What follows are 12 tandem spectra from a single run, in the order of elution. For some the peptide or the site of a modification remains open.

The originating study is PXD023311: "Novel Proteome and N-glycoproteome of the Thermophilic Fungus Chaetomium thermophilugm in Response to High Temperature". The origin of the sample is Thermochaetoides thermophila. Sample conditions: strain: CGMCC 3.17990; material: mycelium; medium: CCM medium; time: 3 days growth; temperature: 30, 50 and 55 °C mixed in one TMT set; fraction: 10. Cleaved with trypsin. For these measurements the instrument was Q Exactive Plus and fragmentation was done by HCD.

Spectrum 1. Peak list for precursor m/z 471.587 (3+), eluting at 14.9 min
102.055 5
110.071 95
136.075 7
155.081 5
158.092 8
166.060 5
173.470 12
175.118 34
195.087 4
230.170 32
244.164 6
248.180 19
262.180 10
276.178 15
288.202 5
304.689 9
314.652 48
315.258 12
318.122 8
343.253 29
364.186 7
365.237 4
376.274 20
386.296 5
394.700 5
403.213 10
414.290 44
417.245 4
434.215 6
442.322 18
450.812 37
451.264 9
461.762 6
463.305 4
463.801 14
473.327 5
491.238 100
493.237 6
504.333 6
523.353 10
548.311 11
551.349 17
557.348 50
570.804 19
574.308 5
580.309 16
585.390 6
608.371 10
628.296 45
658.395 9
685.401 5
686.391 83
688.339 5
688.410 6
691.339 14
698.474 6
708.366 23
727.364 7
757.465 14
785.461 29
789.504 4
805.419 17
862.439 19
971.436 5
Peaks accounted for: y4 (491.238) | H immonium (110.071) | b4 (686.391) | b3 (557.348) | y5(2+) (314.652) | y5 (628.296) | y1 (175.118) | tag ion (230.170) | b1 (343.253) | b5 (785.461) | b2 (442.322) | a5 (757.465) | a1 (315.258) | a4 (658.395) | y2-NH3 (318.122) | y1-NH3 (158.092) | y6 (727.364) | y6(2+) (364.186) | y3 (434.215) | b6(2+) (461.762) | y8 (971.436) | E immonium (102.055) | HG internal (195.087)
Call: [TMT6plex]-IVN[Deamidated]EVHGVC[Carbamidomethyl]R
Match confidence: secure
Also possible: none in contention
Explained intensity: 59%; Residues the ladder does not order: V8-C9

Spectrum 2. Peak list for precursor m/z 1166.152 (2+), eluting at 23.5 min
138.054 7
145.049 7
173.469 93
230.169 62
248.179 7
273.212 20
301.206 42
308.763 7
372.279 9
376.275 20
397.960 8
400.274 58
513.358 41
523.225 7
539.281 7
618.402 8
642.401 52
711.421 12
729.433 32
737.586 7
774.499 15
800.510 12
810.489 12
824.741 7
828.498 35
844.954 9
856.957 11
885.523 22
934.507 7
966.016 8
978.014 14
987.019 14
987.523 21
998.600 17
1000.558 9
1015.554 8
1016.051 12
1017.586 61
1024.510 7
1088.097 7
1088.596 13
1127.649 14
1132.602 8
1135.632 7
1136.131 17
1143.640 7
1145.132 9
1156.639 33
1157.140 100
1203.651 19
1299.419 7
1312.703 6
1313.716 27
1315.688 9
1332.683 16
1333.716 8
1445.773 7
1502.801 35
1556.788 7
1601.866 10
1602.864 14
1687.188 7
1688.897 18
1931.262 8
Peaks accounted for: p-NH3(2+) (1157.140) | tag ion (230.169) | y6 (1017.586) | b2 (400.274) | b4 (642.401) | b1 (301.206) | b3 (513.358) | b6 (828.498) | y11 (1502.801) | p-H2O(2+) (1156.639) | b5 (729.433) | b11 (1313.716) | b7 (885.523) | y1 (376.275) | a1 (273.212) | y8 (1203.651) | y13 (1688.897) | b8 (998.600) | y9 (1332.683) | y4 (774.499) | b9 (1127.649) | b16(2+) (978.014) | y12 M+1 (1602.864) | y16(2+) M+1 (1016.051) | b6-H2O (810.489) | b5-H2O (711.421) | a6 (800.510) | b14(2+) (856.957) | y12 (1601.866) | y6-NH3 (1000.558) | y13(2+) (844.954) | a2 (372.279) | y7 (1132.602) | y3 (618.402) | y15(2+) (966.016) | y16(2+) (1015.554) | b13 (1556.788) | y10 (1445.773)
Call: [TMT6plex]-AVLESVGIEADNERLEK[TMT6plex] with an M+1 precursor
Match confidence: secure
Also possible: none in contention
Explained intensity: 75%; Residues the ladder does not order: N12-E13, L15-E16

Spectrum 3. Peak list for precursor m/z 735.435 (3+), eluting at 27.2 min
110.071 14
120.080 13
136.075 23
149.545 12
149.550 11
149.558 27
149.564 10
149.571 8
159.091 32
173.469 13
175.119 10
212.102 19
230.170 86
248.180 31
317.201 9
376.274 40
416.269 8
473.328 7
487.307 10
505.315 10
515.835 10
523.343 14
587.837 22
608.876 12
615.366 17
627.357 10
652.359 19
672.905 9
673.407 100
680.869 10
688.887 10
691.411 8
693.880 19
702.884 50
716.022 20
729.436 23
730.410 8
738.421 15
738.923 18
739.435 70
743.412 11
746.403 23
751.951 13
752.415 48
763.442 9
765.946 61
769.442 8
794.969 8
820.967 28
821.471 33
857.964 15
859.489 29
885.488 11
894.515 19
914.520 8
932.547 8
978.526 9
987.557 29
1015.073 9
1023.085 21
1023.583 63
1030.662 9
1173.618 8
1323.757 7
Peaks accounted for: y4 (673.407) | tag ion (230.170) | b9(2+) (765.946) | y1 (376.274) | W immonium (159.091) | b7 (987.557) | b6 (859.489) | b5 (746.403) | y11(2+) (894.515) | b4 (615.366) | y6(2+) (608.876) | y2 (505.315) | b3 (487.307) | y5(2+) (515.835) | b1 (317.201) | y5 (1030.662) | y7(2+) (672.905) | b2 (416.269) | b8 (1173.618) | y9(2+) (794.969) | b12(2+) (914.520)
Call: [TMT6plex]-SVAQMLQWK[TMT6plex]PAEK[TMT6plex] with an M+1 precursor
Match confidence: secure
Also possible: none in contention
Explained intensity: 40%; Residues the ladder does not order: P10-A11

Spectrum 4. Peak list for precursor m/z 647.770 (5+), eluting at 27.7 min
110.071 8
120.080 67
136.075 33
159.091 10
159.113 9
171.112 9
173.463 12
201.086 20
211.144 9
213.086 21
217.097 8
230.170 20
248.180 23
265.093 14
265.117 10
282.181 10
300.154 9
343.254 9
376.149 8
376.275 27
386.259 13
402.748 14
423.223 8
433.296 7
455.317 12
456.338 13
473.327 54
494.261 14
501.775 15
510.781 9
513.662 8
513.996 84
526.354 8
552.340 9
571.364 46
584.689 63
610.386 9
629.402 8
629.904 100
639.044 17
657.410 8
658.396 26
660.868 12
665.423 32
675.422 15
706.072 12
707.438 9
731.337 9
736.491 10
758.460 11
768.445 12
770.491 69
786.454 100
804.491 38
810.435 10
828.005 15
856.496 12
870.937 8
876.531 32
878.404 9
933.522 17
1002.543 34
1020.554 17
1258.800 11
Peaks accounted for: b5 (786.454) | y7(2+) (629.904) | y10(3+) (513.996) | y10(2+) (770.491) | F immonium (120.080) | y12(3+) (584.689) | y2 (473.327) | b3 (571.364) | y5 (804.491) | b7-H2O (1002.543) | Y immonium (136.075) | y12(2+) (876.531) | y8(2+) (665.423) | y1 (376.275) | b4 (658.396) | PD internal (213.086) | tag ion (230.170) | AE internal (201.086) | b7 (1020.554) | y13(3+) (639.044) | b6 (933.522) | y11(2+) (828.005) | PDPLA internal (494.261) | y5(2+) (402.748) | b2 (456.338) | b5-H2O (768.445) | y2-H2O (455.317) | a5 (758.460) | y7 (1258.800) | PLAPK[TMT6plex] internal (736.491) | PLA internal (282.181) | VA internal (171.112) | y3 (610.386) | y4 (707.438) | y11(3+) (552.340) | b1 (343.254) | PL internal (211.144) | VAE internal (300.154) | H immonium (110.071) | YPD internal (376.149) | PDPL internal (423.223) | APK[TMT6plex] internal (526.354)
Call: [TMT6plex]-LLDSQFSVAEYPDPLAPK[TMT6plex]PPHPK[TMT6plex] with an M+1 precursor
Match confidence: secure
Also possible: none in contention
Explained intensity: 83%; Residues the ladder does not order: V8-E10, P14-L15, P17-K18

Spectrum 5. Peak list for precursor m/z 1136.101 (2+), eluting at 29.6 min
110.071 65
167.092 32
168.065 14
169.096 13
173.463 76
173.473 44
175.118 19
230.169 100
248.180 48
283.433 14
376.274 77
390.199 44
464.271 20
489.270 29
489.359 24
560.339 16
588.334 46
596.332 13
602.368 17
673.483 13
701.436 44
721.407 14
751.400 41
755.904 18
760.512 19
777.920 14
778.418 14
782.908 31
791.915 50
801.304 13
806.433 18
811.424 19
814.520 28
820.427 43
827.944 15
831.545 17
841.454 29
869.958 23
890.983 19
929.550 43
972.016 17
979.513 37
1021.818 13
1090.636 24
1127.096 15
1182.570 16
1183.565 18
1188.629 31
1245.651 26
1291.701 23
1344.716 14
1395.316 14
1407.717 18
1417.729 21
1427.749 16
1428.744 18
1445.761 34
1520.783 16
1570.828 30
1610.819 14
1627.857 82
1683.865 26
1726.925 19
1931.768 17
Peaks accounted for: tag ion (230.169) | y1 (376.274) | b3 (588.334) | b1 (390.199) | b4 (751.400) | b6 (979.513) | b2 (489.270) | y6-NH3 (814.520) | y2 (489.359) | y10 (1291.701) | y5 (760.512) | y6 (831.545) | a3 (560.339) | p-NH3(2+) (1127.096) | y4 (673.483)
Call: [TMT6plex]-C[Carbamidomethyl]VVYLDSDEEASALLK[TMT6plex] with an M+1 precursor
Match confidence: secure
Also possible: none in contention
Explained intensity: 30%; Residues the ladder does not order: L5-D6, S7-E10, A13-L14

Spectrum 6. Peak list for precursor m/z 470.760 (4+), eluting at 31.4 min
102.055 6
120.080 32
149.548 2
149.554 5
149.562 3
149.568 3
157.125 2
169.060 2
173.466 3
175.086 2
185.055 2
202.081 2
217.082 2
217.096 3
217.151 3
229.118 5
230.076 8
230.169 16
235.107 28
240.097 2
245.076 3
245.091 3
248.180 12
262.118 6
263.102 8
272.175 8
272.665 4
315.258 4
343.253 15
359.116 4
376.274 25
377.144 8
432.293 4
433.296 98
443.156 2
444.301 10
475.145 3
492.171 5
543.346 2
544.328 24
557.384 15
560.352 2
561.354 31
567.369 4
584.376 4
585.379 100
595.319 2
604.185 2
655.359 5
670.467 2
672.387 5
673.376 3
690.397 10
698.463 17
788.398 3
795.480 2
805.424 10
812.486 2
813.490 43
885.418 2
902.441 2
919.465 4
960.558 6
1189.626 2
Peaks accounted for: b3 (585.379) | y2 (433.296) | b5 (813.490) | F immonium (120.080) | y3 (561.354) | DF-CO internal (235.107) | y1 (376.274) | y3-NH3 (544.328) | b4 (698.463) | tag ion (230.169) | a3 (557.384) | b1 (343.253) | a2 (444.301) | y4 (690.397) | y5 (805.424) | DF internal (263.102) | DFN internal (377.144) | ND internal (230.076) | FN internal (262.118) | b6 (960.558) | E immonium (102.055) | DFND internal (492.171) | y4-H2O (672.387) | LD internal (229.118) | NDE internal (359.116) | b3-H2O (567.369) | a1 (315.258) | y6 (919.465) | y3-NH3(2+) (272.665) | y2(2+) (217.151) | DE internal (245.076) | y4-NH3 (673.376) | y5-NH3 (788.398) | b5-H2O (795.480) | y3-H2O (543.346) | y6-NH3 (902.441) | a4 (670.467) | DE-CO internal (217.082) | ND-CO internal (202.081) | b8 (1189.626)
Call: [TMT6plex]-LELLDFNDEQGK[TMT6plex] with an M+1 precursor
Match confidence: secure
Also possible: none in contention
Explained intensity: 88%; Residues the ladder does not order: E2-L3

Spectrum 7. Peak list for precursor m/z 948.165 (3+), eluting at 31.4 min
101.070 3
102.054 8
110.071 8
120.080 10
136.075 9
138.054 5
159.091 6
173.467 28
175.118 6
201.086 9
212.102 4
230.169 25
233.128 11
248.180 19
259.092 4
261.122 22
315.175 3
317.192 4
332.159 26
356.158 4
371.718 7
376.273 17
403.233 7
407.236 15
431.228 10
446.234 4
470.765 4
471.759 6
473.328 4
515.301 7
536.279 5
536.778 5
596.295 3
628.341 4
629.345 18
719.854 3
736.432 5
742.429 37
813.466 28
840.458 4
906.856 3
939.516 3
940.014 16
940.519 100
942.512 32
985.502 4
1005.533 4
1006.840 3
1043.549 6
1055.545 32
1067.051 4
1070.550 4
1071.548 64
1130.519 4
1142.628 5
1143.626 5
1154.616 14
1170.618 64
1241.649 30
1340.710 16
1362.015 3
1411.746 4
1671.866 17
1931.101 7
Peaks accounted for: y9 (940.519) | b9 (1071.548) | b10 (1170.618) | b6 (742.429) | b8 (942.512) | y10 (1055.545) | y12 (1241.649) | b7 (813.466) | PYA internal (332.159) | tag ion (230.169) | PY internal (261.122) | b5 (629.345) | y16 (1671.866) | y13 (1340.710) | y11 (1154.616) | PY-CO internal (233.128) | VPYA internal (431.228) | Y immonium (136.075) | AE internal (201.086) | E immonium (102.054) | b3 (515.301) | y1 (175.118) | a9 (1043.549) | a10 M+1 (1143.626) | a10 (1142.628) | y4 (446.234) | EE internal (259.092) | y14 (1411.746) | PN internal (212.102) | y9(2+) (470.765) | y3 (317.192)
Call: [TMT6plex]-DVAGGLAEEVPYAVSVDPNVAIEAAR with an M+1 precursor
Match confidence: secure
Also possible: none in contention
Explained intensity: 73%; Residues the ladder does not order: D1-A3, P11-Y12, P18-I22

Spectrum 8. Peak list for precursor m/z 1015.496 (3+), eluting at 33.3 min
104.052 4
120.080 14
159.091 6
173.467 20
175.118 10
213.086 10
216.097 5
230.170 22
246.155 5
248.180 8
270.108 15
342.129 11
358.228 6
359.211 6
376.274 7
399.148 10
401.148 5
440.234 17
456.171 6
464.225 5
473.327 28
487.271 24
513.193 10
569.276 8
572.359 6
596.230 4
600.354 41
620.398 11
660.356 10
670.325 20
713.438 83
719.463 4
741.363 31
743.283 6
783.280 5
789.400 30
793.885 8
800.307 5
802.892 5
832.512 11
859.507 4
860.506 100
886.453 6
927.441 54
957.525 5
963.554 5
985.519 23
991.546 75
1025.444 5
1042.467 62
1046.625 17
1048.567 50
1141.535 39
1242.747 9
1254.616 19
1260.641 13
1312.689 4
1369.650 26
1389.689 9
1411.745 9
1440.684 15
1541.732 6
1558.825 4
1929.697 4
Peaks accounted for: b5 (860.506) | b4 (713.438) | b6 (991.546) | y8 (1042.467) | y7 (927.441) | b7 (1048.567) | b3 (600.354) | y9 (1141.535) | y6 (741.363) | y11 (1369.650) | b2 (487.271) | tag ion (230.170) | y5 (670.325) | y10 (1254.616) | y3 (440.234) | GPD internal (270.108) | y12 (1440.684) | F immonium (120.080) | b9 (1260.641) | PDE internal (342.129) | a5 (832.512) | PD internal (213.086) | y1 (175.118) | GPDE internal (399.148) | b10 (1389.689) | y4 (569.276) | W immonium (159.091) | PDEN internal (456.171) | b1 (358.228) | y13 (1541.732) | a3 (572.359) | y8-NH3 (1025.444) | y2 (246.155) | MGPD internal (401.148) | a6 (963.554) | y7(2+) (464.225) | NT internal (216.097) | M immonium (104.052)
Call: [TMT6plex]-QEILFMGPDENTADLVDWATEH[Carbamidomethyl]AR
Match confidence: probable
Also possible: none in contention
Explained intensity: 77%; Residues the ladder does not order: P8-D9

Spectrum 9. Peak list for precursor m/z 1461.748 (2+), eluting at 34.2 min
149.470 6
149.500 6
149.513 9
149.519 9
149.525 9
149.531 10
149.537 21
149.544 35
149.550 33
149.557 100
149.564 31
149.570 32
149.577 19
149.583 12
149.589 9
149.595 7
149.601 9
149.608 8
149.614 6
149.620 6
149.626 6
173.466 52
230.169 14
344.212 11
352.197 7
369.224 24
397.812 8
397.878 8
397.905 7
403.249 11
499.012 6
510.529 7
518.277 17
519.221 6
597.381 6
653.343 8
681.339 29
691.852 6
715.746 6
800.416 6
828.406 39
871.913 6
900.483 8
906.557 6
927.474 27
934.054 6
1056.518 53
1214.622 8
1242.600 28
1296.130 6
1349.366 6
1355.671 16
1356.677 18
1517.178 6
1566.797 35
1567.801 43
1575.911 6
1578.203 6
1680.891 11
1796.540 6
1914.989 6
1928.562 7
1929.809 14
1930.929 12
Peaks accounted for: b7 (1056.518) | b5 (828.406) | b4 (681.339) | b8 (1242.600) | b6 (927.474) | y3 (369.224) | b9 M+1 (1356.677) | b3 (518.277) | b9 (1355.671) | tag ion (230.169) | a2 (403.249) | b1 (344.212) | a4 (653.343) | y3-NH3 (352.197) | a5 (800.416)
Call: [TMT6plex]-NSSYFVEWIPNNVQTALC[Carbamidomethyl]SIPPR with an M+1 precursor
Match confidence: favoured
Also possible: [TMT6plex]-NSSYFVEWIPNNVQ[Deamidated]TALC[Carbamidomethyl]SIPPR, outside chance; [TMT6plex]-NSSYFVEWIPNN[Deamidated]VQTALC[Carbamidomethyl]SIPPR, outside chance

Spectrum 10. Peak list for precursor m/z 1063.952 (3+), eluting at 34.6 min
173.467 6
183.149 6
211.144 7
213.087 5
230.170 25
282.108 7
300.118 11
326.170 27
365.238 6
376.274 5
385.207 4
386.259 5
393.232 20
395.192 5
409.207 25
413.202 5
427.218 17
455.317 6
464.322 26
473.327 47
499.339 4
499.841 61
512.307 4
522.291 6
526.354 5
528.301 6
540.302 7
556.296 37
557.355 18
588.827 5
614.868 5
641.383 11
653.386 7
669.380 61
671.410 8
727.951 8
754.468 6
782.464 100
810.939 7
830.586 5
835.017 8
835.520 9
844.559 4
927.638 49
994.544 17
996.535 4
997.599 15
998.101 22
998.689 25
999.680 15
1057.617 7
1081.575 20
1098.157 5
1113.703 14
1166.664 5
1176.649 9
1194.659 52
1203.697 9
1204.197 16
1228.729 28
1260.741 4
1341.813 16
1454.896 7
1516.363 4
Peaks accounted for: b4 (782.464) | b3 (669.380) | y5(2+) (499.841) | b8 (1194.659) | y4 (927.638) | y2 (473.327) | b2 (556.296) | y7 (1228.729) | LPD internal (326.170) | y4(2+) (464.322) | tag ion (230.170) | y14(2+) M+1 (998.101) | b1 (393.232) | b7 (1081.575) | y6(2+) (557.355) | PLDT internal (427.218) | b6 (994.544) | y18(2+) M+1 (1204.197) | y8 (1341.813) | y14(2+) (997.599) | y6 (1113.703) | PDS internal (300.118) | a3 (641.383) | b8-H2O (1176.649) | y11(2+) M+1 (835.520) | y18(2+) (1203.697) | y9(2+) (727.951) | y8(2+) (671.410) | y11(2+) (835.017) | PLDTLL internal (653.386) | PLDTL internal (540.302) | y9 (1454.896) | PDS-H2O internal (282.108) | LP internal (211.144) | p-NH3(3+) (1057.617) | LP-CO internal (183.149) | a2 (528.301) | a1 (365.238) | y2-H2O (455.317) | a4 (754.468) | y7(2+) (614.868) | LPDS internal (413.202) | PD internal (213.087) | APK[TMT6plex] internal (526.354) | a8 (1166.664) | y3 (830.586) | y1 (376.274)
Call: [TMT6plex]-YYILPDSLPLDTLLIDDAPK[TMT6plex]PK[TMT6plex] with an M+2 precursor
Match confidence: secure
Also possible: none in contention
Explained intensity: 87%; Residues the ladder does not order: P5-D6, P9-D11, T12-L13

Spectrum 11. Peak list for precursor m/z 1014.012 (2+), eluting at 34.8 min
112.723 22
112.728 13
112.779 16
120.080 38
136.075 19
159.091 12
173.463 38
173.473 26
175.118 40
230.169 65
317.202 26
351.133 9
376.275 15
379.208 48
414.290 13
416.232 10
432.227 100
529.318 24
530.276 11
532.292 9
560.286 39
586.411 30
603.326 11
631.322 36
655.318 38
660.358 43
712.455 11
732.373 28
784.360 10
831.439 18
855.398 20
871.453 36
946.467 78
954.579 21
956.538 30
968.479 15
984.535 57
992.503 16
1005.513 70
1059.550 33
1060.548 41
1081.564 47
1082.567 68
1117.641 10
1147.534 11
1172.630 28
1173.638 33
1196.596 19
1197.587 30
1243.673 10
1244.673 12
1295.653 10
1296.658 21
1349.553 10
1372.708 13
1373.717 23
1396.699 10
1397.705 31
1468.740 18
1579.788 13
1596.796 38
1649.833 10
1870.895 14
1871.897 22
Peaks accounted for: b2 (432.227) | b7 (946.467) | tag ion (230.169) | y3 (379.208) | y9 (1081.564) | b8 M+1 (1060.548) | y1 (175.118) | b3 (560.286) | F immonium (120.080) | y5 (655.318) | b4 (631.322) | b8 (1059.550) | b9 M+1 (1173.638) | b5 (732.373) | b9 (1172.630) | b1 (317.202) | y7 (855.398) | y10 (1196.596) | b6 (831.439) | y8 (968.479) | b11 (1372.708) | b10 M+1 (1244.673) | a4 (603.326) | y6 (784.360) | y12 (1396.699) | y11 (1295.653) | b10 (1243.673) | a3 (532.292)
Call: [TMT6plex]-SN[Deamidated]QATVDLIAEFEGFR
Match confidence: secure
Also possible: none in contention
Explained intensity: 50%; Residues the ladder does not order: F12-E13, G14-F15

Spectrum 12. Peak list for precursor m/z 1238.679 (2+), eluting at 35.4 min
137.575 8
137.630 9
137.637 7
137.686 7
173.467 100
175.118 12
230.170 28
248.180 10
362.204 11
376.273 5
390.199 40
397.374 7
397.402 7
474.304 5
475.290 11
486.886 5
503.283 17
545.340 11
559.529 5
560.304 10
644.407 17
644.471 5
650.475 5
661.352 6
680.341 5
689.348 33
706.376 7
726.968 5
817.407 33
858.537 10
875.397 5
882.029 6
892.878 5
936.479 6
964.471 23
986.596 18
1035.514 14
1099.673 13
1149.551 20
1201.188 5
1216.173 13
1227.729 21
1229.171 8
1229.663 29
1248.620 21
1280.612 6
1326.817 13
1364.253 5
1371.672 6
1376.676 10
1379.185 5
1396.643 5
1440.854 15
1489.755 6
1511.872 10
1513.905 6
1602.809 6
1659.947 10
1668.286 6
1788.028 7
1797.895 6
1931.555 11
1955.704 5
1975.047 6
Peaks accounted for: b1 (390.199) | b4 (689.348) | b5 (817.407) | p-NH3(2+) (1229.663) | tag ion (230.170) | b6 (964.471) | y11 (1227.729) | b9 (1248.620) | b8 (1149.551) | y9 (986.596) | b2 (503.283) | y6 (644.407) | y13 (1440.854) | b7 (1035.514) | y12 (1326.817) | y10 (1099.673) | y1 (175.118) | a2 (475.290) | a1 (362.204) | y5 (545.340) | b3 (560.304) | y8 (858.537) | b10 (1376.676) | y14 (1511.872) | p-H2O(2+) (1229.171) | b11 (1489.755) | a6 (936.479) | a4 (661.352) | y4 (474.304)
Call: [TMT6plex]-C[Carbamidomethyl]IGEQFANVQLQTIVATVVR with an M+1 precursor
Match confidence: secure
Also possible: none in contention
Explained intensity: 59%; Residues the ladder does not order: T13-I14, T17-V19